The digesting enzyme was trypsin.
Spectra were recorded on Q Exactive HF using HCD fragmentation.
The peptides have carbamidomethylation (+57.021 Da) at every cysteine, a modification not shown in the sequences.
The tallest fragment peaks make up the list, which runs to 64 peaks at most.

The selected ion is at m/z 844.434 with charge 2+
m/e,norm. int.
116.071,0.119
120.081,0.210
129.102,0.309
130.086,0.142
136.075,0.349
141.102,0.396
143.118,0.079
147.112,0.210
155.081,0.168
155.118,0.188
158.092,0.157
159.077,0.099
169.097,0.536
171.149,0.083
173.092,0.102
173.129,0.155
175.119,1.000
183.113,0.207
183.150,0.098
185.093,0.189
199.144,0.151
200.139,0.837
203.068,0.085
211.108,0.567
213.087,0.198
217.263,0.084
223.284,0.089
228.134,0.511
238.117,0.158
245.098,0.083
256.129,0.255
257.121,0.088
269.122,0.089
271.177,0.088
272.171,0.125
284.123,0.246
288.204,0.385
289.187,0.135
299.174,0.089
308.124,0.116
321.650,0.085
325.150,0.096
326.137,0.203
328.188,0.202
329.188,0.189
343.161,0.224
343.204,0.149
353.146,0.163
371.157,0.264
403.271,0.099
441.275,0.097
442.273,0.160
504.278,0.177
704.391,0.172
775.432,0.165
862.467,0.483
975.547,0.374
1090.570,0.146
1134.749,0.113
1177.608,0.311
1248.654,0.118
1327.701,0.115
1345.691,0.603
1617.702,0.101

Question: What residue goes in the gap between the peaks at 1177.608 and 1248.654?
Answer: Gap: 71.046 | Match: alanine (A) | Residue mass: 71.037

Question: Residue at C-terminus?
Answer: Arginine, R.

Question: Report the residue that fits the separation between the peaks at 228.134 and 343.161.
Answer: Difference 115.027, in line with aspartate (D) (residue mass 115.027).

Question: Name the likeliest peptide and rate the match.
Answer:
#1 NLDPASDLSATVSELR (0.99)

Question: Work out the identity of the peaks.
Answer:
175.119 y1
288.204 y2
504.278 y4
704.391 y6
775.432 y7
862.467 y8
975.547 y9
1090.570 y10
1177.608 y11
1248.654 y12
1345.691 y13
228.134 b2
343.161 b3
158.092 y1-NH3
271.177 y2-NH3
1327.701 y13-H2O
211.108 b2-NH3
325.150 b3-H2O
326.137 b3-NH3
200.139 a2
141.102 internal PA-CO
155.081 internal AT-H2O
159.077 internal AS
169.097 internal PA
173.092 internal AT
185.093 internal DP-CO
203.068 internal SD
213.087 internal DP
238.117 internal PAS-H2O
256.129 internal PAS
284.123 internal DPA
371.157 internal DPAS

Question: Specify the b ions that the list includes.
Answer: b2 and b3.

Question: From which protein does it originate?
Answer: FAM194 C-terminal domain-containing protein (CHLRE_07g322550v5, A0A2K3DJ50), residues 189 to 204.

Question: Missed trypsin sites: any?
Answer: No site was missed.